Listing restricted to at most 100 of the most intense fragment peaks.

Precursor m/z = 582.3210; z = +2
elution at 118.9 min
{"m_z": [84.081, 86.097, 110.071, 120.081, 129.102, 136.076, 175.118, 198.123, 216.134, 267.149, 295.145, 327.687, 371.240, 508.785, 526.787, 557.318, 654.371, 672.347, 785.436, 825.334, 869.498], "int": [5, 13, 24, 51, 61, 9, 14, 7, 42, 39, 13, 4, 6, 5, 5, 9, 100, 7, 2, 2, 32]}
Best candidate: FFSKPWPVR [0.99]
Elemental formula: C59H82N14O11
Precursor mass error: -1.1 ppm
Explained intensity: 73%
Cleavages seen: 6 of 8
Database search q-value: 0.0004
Source protein: Endoribonuclease L-PSP (PP_3496, Q88H65)
Residues: 100-108
Species: Pseudomonas putida
Assignments:
y1: 175.12
y3: 371.24
y4: 557.32
y5: 654.37
y5^2: 327.69
y7: 869.50
y8^2: 508.79
b2: 295.15
a2: 267.15
internal SK-18: 198.12
internal SK: 216.13
imm(K-17): 84.08
imm(F): 120.08

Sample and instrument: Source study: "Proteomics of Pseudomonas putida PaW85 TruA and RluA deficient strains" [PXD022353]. Material from Pseudomonas putida KT2440 was analysed. For digestion, trypsin was used. The peptides were measured on LTQ Orbitrap XL.